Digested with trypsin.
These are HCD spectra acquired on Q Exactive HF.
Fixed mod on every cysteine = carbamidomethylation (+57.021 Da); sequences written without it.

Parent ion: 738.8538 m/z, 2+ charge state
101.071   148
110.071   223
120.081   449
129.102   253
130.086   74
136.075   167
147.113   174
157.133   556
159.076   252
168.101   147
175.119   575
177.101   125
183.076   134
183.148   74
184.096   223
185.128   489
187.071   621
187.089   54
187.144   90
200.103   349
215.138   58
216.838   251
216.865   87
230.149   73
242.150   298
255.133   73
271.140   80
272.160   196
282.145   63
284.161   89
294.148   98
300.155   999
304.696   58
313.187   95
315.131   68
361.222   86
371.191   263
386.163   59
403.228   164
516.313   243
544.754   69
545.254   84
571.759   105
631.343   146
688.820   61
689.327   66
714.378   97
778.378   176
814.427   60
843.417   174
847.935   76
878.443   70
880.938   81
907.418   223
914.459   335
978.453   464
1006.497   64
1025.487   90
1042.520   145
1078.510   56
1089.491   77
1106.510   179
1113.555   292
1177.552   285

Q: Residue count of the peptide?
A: Number of residues: 12.

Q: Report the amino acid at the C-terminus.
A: R, arginine.

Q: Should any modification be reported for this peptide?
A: Yes, list oxidation on M8 and succinylation on K11.

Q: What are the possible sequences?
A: DAIAQAEM(+15.99)DLK(+100.02)R [99%]

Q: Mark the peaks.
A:
300.16 → b3
187.07 → b2
175.12 → y1
157.13 → internal AI-CO
185.13 → internal AI
978.45 → y7
200.10 → internal AQ
914.46 → y7-CH4SO
1113.56 → y9-CH4SO
1177.55 → y9
371.19 → b4
159.08 → a2
516.31 → y3
907.42 → y6
272.16 → a3
1106.51 → y8
778.38 → y5
843.42 → y6-CH4SO
403.23 → y2
101.07 → imm Q
631.34 → y4
1042.52 → y8-CH4SO
714.38 → y5-CH4SO
313.19 → internal IAQ
545.25 → y8-H2O²⁺ isotope
271.14 → internal AQA
1089.49 → y8-NH3
544.75 → y8-H2O²⁺
282.15 → b3-H2O

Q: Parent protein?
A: Calcium uniporter protein, mitochondrial (Mcu, Q3UMR5), residues 321 to 332.